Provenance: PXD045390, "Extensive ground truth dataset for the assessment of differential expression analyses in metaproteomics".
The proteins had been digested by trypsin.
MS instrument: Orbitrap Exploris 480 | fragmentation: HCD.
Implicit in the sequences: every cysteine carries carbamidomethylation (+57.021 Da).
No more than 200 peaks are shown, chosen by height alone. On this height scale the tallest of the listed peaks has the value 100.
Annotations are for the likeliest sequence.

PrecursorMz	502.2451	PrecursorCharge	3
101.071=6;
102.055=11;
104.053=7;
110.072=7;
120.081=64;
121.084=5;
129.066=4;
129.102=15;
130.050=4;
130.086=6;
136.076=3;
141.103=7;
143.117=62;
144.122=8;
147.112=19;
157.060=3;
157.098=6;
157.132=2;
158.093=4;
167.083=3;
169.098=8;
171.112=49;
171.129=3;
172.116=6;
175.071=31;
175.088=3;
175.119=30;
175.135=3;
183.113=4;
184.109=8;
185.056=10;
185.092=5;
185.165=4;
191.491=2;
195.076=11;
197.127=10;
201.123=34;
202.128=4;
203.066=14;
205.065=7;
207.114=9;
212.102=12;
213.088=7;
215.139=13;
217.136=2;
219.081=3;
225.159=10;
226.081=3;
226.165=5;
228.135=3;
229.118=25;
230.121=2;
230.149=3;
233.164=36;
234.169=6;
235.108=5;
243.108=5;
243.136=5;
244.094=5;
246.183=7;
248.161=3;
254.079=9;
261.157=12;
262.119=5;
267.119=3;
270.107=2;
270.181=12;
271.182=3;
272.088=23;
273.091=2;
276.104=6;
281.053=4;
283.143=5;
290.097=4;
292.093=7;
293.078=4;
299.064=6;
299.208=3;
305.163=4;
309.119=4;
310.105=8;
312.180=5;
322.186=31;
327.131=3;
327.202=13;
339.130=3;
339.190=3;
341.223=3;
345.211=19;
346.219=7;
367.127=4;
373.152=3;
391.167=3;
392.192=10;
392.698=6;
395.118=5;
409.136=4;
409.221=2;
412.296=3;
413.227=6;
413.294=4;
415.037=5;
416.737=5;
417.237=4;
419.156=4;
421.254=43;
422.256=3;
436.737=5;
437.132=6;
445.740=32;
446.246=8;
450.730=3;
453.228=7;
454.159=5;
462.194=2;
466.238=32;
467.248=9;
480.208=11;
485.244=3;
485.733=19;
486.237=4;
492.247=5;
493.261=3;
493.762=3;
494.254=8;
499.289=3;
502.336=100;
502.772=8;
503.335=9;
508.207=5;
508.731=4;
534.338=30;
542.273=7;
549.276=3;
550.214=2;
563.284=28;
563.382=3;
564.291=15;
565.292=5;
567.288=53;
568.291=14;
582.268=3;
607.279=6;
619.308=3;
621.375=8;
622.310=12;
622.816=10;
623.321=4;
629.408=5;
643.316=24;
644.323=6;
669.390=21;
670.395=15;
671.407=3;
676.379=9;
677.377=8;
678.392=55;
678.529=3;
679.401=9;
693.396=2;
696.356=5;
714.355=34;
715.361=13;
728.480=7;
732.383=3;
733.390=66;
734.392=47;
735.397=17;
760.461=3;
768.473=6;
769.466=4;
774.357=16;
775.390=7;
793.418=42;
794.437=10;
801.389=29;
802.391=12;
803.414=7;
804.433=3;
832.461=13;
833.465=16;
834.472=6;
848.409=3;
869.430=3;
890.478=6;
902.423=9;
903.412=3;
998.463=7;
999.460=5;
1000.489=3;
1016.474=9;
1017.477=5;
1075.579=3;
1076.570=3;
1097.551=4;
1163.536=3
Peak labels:
ion	m/z
y1	175.119
y2	312.180
y3	413.227
y3++	207.114
y4	542.273
y5	643.316
y6	774.357
y7	902.423
y8	1016.474
y8++	508.731
y9	1163.536
y9++	582.268
b2	229.118
y1-NH3	158.093
y8-H2O	998.463
b6-NH3	714.355
a2	201.123
Q immonium	101.071
E immonium	102.055
M immonium	104.053
H immonium	110.072
F immonium	120.081
F immonium 13C	121.084
a2 13C	202.128
b2 13C	230.121
y5 13C	644.323
b6-NH3 13C	715.361
y8-H2O 13C	999.460
y8 13C	1017.477
Sequence: VEIFNQMTETHR
Estimated confidence: 0.99
Modifications: none
Precursor error: -0.4 ppm
Share of listed intensity explained: 17%
Backbone bonds with an ion: 10 of 11
Likely also present: GLVGIAM[Oxidation]PTK (2+), giving y1 147.112, b2 171.112, y2 248.161, b3 270.181, b4 327.202, y4 492.247, y5 563.284, y7 733.390, y8 832.461